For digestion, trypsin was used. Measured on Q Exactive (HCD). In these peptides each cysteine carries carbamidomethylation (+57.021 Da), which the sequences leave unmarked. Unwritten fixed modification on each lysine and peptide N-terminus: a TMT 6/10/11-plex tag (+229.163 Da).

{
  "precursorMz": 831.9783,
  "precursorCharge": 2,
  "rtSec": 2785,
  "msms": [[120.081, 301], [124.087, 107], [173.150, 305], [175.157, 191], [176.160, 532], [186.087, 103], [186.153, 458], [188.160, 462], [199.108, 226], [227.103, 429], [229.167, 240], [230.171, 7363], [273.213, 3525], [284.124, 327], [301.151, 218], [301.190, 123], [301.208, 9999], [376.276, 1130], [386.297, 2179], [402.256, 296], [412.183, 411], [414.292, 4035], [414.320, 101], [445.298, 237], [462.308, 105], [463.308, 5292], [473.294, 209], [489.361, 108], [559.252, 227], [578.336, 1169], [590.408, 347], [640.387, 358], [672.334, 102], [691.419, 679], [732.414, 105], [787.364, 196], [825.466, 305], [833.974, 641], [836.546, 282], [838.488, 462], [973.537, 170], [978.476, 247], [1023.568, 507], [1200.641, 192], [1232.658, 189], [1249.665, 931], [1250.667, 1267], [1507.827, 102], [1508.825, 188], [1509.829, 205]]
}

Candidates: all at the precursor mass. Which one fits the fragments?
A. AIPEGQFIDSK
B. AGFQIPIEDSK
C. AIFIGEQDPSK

Option A. Ion types: b and y; matched: 12 for A, 5 for B and 6 for C.

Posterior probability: 99%
Annotation: [(120.081, "immonium F"), (186.087, "internal GQ"), (199.108, "internal PE-CO"), (227.103, "internal PE"), (230.171, "whole tag"), (273.213, "a1"), (284.124, "internal PEG"), (301.208, "b1"), (376.276, "y1"), (386.297, "a2"), (412.183, "internal PEGQ"), (414.292, "b2"), (445.298, "y2-H2O"), (463.308, "y2"), (559.252, "internal PEGQF"), (578.336, "y3"), (640.387, "b4"), (672.334, "internal PEGQFI"), (691.419, "y4"), (825.466, "b6"), (838.488, "y5"), (1023.568, "y7"), (1200.641, "b9"), (1249.665, "y9"), (1250.667, "y9 isotope")]